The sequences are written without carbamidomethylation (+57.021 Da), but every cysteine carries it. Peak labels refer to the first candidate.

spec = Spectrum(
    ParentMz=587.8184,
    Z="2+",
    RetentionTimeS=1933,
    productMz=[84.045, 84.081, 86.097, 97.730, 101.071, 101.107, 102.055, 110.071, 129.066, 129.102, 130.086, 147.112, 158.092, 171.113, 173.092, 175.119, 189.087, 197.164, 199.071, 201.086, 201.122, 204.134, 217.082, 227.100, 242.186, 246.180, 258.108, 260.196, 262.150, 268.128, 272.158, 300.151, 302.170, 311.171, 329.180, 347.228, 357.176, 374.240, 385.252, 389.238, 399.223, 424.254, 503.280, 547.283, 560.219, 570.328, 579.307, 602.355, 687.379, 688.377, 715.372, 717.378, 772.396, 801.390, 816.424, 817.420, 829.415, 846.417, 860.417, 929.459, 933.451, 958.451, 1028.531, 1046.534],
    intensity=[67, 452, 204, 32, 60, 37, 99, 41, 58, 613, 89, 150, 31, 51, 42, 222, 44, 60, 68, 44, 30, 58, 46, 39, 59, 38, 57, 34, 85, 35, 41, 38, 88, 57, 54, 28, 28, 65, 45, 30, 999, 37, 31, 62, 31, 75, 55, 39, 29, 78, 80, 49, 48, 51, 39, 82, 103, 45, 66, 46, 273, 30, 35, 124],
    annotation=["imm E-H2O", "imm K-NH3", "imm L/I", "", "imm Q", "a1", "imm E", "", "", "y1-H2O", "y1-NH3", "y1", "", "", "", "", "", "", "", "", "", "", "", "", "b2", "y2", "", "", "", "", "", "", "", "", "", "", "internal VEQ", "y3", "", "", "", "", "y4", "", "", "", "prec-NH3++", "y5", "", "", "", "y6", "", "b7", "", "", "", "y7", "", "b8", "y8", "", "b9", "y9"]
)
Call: KLSEDVEQVK
Est. probability: 99%
Chemical formula: C50H87N13O19 | Monoisotopic mass: 1173.6241 Da | Mass error: -1.6 ppm | Cleavages seen: 9 of 9 | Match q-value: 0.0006 | From protein: Syntaxin-1B (Stx1b, P61264) | Species: Mus musculus | Neutral mass: 1173.622 Da | Stretches of unproven order: none

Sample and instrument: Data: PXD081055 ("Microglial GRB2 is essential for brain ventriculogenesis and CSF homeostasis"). The sample originates from Mus musculus. Recorded for this sample: material: whole brain; genotype: wild type (Grb2 fl/fl control). Proteolytic enzyme: trypsin. Instrument = Q Exactive Plus; fragmentation = HCD.